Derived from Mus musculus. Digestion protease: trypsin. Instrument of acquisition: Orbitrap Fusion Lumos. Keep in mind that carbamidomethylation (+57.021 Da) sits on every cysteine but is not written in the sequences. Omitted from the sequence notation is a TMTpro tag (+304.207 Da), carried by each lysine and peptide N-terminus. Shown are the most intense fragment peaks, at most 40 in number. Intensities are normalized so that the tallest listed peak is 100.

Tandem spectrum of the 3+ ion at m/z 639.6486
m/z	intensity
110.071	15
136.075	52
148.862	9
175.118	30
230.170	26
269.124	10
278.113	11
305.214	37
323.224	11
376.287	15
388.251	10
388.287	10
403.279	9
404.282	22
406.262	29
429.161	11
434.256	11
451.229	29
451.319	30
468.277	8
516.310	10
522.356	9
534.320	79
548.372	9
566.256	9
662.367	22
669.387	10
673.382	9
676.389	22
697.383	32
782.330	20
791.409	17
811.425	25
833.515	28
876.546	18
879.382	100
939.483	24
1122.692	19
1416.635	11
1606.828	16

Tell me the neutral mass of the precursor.
The value is 1915.924 Da, the product of (m/z − 1.00728) and 3.

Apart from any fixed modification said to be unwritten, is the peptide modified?
Modifications to report: none.

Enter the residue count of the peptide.
It contains 13 residues.

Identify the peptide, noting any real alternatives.
TQYNQVPSEDFER [99%]

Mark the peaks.
879.382  y7
534.320  b2
136.075  immonium Y
305.214  tag ion
697.383  b3
175.118  y1
406.262  b1
451.229  y3
811.425  b4
939.483  b5
782.330  y6
429.161  internal-PSED
278.113  internal-YN
669.387  a3
516.310  b2-H2O
566.256  y4

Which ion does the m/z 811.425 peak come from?
The signal at m/z 811.425 is annotated b4: the first 4 residues (TQYN), charge 1+.

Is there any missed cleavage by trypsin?
Zero.

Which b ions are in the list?
b1, b2, b3, b4 and b5.